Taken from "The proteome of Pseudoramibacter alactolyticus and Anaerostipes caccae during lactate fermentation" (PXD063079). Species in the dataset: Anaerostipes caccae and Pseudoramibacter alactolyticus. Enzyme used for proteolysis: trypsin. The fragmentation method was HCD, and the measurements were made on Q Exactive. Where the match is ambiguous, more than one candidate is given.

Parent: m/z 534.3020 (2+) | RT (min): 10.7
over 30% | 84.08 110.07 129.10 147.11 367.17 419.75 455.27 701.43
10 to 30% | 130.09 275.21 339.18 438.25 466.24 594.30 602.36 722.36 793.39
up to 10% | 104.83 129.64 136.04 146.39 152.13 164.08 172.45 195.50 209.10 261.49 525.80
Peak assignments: 147.11: y1+ +K, 275.21: y2+ +K, 602.36: y6+, 701.43: y7+ +V, 419.75: y8++ +H, 455.27: y9++ +A, 367.17: b4+, 466.24: b5+ +V, 594.30: b6+ +Q, 722.36: b8+ +AG, 793.39: b9+ +A, 129.10: y1-H2O+, 130.09: y1-NH3+, 339.18: a4+, 438.25: a5+, 209.10: int(AH), 84.08: Imm-K-NH3, 110.07: Imm-H
Rank 1: ASAHVQAGAKK (99%)
Modifications: none | Molecular formula: C45H78N16O14 | Theoretical neutral mass: 1066.5883 Da | Error: +1.0 ppm | Bonds covered: 8 of 10 | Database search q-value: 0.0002 | Measured neutral mass: 1066.589 Da | Order taken from the database: A1-S2, A7-G8